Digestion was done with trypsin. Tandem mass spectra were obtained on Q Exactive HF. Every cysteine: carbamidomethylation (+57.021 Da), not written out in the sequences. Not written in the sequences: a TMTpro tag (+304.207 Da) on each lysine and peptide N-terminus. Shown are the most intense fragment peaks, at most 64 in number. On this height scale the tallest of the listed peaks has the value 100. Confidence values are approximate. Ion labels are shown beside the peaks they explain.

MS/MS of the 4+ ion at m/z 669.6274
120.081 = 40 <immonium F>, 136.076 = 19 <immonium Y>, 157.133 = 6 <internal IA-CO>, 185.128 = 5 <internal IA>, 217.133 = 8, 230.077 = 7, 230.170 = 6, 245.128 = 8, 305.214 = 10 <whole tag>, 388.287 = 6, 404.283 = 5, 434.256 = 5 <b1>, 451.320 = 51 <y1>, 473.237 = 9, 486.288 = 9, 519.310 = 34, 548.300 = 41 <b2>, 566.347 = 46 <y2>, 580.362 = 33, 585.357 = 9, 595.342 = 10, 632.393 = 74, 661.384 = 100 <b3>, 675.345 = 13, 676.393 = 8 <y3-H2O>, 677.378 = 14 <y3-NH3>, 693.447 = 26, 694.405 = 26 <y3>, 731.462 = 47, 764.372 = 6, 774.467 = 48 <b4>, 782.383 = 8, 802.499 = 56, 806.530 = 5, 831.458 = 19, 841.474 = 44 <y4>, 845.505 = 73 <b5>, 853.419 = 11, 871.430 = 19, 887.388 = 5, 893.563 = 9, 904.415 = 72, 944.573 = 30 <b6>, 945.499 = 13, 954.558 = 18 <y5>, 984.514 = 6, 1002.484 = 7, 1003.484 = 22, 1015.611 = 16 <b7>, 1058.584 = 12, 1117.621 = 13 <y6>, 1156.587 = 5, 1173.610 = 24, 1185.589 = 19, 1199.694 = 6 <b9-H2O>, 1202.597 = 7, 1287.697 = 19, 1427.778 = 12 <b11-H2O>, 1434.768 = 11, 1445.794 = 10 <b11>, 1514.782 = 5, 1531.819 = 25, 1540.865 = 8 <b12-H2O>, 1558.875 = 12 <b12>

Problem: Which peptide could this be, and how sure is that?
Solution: ENIIAVATTNNLYIFQDK - 99%